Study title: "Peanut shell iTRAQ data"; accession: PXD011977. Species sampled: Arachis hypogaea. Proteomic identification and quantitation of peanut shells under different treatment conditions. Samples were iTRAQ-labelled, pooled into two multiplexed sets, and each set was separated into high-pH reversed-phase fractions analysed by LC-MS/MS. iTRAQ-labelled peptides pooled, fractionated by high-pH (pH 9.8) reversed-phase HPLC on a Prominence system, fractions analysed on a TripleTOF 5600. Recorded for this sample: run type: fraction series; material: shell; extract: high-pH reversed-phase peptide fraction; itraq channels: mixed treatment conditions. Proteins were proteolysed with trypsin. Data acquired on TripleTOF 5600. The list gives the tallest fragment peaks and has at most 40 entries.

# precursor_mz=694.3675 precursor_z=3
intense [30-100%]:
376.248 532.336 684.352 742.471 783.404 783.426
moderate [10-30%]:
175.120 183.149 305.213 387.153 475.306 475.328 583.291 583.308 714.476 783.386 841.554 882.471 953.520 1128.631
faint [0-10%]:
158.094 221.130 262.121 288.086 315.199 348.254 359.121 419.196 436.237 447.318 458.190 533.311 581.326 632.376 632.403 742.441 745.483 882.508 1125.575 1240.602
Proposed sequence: (+304.21)-AVGPIVDGDAVVTFNFR
How sure: 0.99
PTMs: an iTRAQ 8-plex tag on the N-terminus
Formula: C88[13C]7H149N24[15N]O27
Theoretical neutral mass: 2080.1260 Da
Precursor error: -21.8 ppm
Identified fragments:
y1-NH3 158.094
y1 175.120
internal FN 262.121
whole tag 305.213
a1 348.254
internal DGDA 359.121
b1 376.248
internal VDGD 387.153
y3-NH3 419.196
y3 436.237
a2 447.318
b3 532.336
y4 583.291
y5 684.352
b5 742.471
y6 783.404
b6 841.554
y7 882.471
y8 953.520
y10 1125.575
b9 1128.631
y11 1240.602